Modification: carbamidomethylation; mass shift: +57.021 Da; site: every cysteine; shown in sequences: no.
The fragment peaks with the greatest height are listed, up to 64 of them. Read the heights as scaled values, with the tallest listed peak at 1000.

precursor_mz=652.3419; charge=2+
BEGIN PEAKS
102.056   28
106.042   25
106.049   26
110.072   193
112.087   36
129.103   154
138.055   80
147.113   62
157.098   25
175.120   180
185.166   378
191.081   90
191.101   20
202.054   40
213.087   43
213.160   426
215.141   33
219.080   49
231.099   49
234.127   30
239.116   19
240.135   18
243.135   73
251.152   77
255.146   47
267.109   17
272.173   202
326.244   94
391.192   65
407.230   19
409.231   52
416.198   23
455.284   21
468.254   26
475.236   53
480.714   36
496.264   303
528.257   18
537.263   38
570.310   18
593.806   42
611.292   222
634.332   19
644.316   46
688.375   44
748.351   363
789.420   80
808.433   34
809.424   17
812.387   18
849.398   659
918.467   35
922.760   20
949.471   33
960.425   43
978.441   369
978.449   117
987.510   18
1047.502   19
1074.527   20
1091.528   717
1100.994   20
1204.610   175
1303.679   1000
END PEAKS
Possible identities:
1) VLLETHDSHPR (confident, 99%)
Mods: none; Formula: C56H90N18O18; Precursor error: +0.9 ppm; Bond coverage: 10 of 10; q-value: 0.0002; Protein: 3-dehydroshikimate dehydratase (asbF, A0ABY3Z6R1); Protein's organism: Streptomyces rimosus; Residues whose order the peaks leave open: none
Explained peaks: 102.056 = immonium E, 110.072 = immonium H, 112.087 = immonium R-NH3, 175.120 = y1, 185.166 = a2, 213.087 = int ET-H2O, 213.160 = b2, 215.141 = int LE-CO, 231.099 = int ET, 239.116 = int TH, 243.135 = int LE, 255.146 = y2-NH3, 272.173 = y2, 326.244 = b3, 409.231 = y3, 416.198 = y7-H2O++, 455.284 = b4, 480.714 = y8-H2O++, 496.264 = y4, 537.263 = y9-H2O++, 593.806 = y10-H2O++, 611.292 = y5, 748.351 = y6, 849.398 = y7, 960.425 = y8-H2O, 978.441 = y8, 1091.528 = y9, 1204.610 = y10, 1303.679 = p

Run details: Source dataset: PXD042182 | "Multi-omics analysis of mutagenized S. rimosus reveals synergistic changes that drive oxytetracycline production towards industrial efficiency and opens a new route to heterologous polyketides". The sample was obtained from Streptomyces rimosus subsp. rimosus. The sample: material: cells. Proteins were proteolysed with trypsin. Instrument for these spectra: Q Exactive HF. Fragments with a clear isotope pattern were recalculated as singly charged ions.